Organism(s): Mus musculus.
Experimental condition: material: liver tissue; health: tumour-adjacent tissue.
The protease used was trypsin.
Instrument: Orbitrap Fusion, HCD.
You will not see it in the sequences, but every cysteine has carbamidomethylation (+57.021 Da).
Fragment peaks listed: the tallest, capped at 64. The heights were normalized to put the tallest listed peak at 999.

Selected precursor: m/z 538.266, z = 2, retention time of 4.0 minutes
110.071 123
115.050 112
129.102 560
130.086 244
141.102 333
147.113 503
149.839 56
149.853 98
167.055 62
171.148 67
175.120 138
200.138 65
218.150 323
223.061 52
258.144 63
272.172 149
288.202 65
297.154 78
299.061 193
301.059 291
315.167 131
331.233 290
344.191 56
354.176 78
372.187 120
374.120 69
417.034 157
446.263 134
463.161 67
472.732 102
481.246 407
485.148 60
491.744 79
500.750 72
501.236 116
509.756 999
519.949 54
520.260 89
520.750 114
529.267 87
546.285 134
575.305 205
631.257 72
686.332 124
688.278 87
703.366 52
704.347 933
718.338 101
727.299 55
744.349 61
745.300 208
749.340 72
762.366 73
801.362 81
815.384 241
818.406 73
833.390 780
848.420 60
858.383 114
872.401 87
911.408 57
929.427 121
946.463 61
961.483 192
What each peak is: {"147.113": "y1 +K", "218.150": "y2 +A", "331.233": "y3 +L", "446.263": "y4 +D", "575.305": "y5 +E", "704.347": "y6 +E", "833.390": "y7 +E", "372.187": "b2 +K(+114.04)E", "745.300": "b5 +EED", "858.383": "b6 +L", "929.427": "b7 +A", "129.102": "y1-18", "130.086": "y1-17", "200.138": "y2-18", "686.332": "y6-18", "815.384": "y7-18", "354.176": "b2-18", "911.408": "b7-18", "344.191": "a2", "529.267": "prec-18^2+", "374.120": "internal EED"}
Candidates, best first:
* K(+114.04)EEEDLAK	firm
Modified residues: a diglycine remnant of ubiquitin on K1; Formula: C44H74N12O19; Share of listed intensity explained: 49%; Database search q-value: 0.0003; Source protein: Signal transducing adapter molecule 1 (Stam, P70297); Position in protein: 171-178; Measured neutral mass: 1074.517 Da; Residues the ladder does not order: none